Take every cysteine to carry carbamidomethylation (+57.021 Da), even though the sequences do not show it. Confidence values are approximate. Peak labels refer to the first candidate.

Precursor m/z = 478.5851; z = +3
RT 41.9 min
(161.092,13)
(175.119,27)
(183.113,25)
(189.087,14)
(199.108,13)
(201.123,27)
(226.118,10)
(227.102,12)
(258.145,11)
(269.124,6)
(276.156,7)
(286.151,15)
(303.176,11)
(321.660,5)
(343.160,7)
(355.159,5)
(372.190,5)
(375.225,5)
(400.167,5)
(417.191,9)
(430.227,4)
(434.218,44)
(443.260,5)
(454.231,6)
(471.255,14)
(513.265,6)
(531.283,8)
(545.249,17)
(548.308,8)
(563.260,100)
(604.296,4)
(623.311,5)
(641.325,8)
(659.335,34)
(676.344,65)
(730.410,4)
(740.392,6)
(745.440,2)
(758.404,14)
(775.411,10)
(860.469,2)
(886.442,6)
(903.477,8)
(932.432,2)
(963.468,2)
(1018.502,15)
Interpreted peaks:
| m/z | ion |
|---|---|
| 161.092 | a2 |
| 175.119 | y1 |
| 189.087 | b2 |
| 286.151 | y2-NH3 |
| 303.176 | y2 |
| 321.660 | b6-NH3^2 |
| 343.160 | DQV internal |
| 372.190 | KDQ internal |
| 417.191 | y3-NH3 |
| 430.227 | SVKD internal |
| 434.218 | y3 |
| 471.255 | VKDQ internal |
| 513.265 | b5-H2O |
| 545.249 | y4-H2O |
| 563.260 | y4 |
| 641.325 | b6-H2O |
| 659.335 | b6 |
| 676.344 | y5 |
| 730.410 | a7 |
| 740.392 | b7-H2O |
| 758.404 | b7 |
| 775.411 | y6 |
| 886.442 | y7-NH3 |
| 903.477 | y7 |
| 1018.502 | y8 |
Assignment: TSVKDQVIEMQR - confident
Formula: C59H104N18O21S
Calculated monoisotopic mass: 1432.7344 Da
Backbone bonds with an ion: 9 of 11
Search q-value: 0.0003
Measured neutral mass: 1432.733 Da

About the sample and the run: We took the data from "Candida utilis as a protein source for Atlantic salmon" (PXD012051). Material from Salmo salar was analysed. Sample conditions: material: blood plasma. Protein cleavage by trypsin. For these measurements the instrument was Q Exactive.